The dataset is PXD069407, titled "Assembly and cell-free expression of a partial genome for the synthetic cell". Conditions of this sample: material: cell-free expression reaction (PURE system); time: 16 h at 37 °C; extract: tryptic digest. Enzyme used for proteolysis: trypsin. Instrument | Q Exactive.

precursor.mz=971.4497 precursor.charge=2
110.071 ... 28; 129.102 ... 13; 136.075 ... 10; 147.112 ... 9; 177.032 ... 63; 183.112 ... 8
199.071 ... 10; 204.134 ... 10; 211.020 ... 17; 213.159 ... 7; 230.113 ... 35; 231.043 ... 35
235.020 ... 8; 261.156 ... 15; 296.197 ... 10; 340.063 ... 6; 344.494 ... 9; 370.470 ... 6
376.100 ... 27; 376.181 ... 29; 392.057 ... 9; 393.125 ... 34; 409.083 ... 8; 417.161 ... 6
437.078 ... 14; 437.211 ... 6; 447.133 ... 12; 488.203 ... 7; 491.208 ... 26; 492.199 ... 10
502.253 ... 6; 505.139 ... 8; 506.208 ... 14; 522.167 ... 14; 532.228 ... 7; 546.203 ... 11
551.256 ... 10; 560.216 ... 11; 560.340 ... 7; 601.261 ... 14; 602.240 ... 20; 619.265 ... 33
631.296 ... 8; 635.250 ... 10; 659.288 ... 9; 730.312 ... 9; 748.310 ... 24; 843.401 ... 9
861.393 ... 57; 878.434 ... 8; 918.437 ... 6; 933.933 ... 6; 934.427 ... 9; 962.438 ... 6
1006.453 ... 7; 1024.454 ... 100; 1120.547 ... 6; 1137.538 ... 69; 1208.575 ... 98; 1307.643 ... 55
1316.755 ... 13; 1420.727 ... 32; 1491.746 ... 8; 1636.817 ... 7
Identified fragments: 129.102 is y(1)-H2O | 136.075 is imm. Y | 147.112 is y(1) | 204.134 is y(2) | 213.159 is internal IV | 261.156 is y(3) | 376.181 is y(4) | 491.208 is y(5) | 522.167 is b(2) | 601.261 is y(6)-H2O | 602.240 is y(6)-NH3 | 619.265 is y(6) | 635.250 is b(3) | 748.310 is y(7) | 861.393 is y(8) | 918.437 is b(6) | 962.438 is precursor-H2O^2 | 1006.453 is y(9)-H2O | 1024.454 is y(9) | 1137.538 is y(10) | 1208.575 is y(11) | 1307.643 is y(12) | 1420.727 is y(13)
Candidates, best first:
1. IC(gsh)IVALYLEQDDGGK, probability 90%
PTMs: glutathionylation on C2
Monoisotopic mass: 1940.8860 Da
Explained intensity: 55%
Cleavages seen: 13 of 14
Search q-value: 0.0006
From protein: CDP-diacylglycerol--serine O-phosphatidyltransferase PssA (pssA, P23830)
Protein positions: 51-65
Precursor neutral mass: 1940.885 Da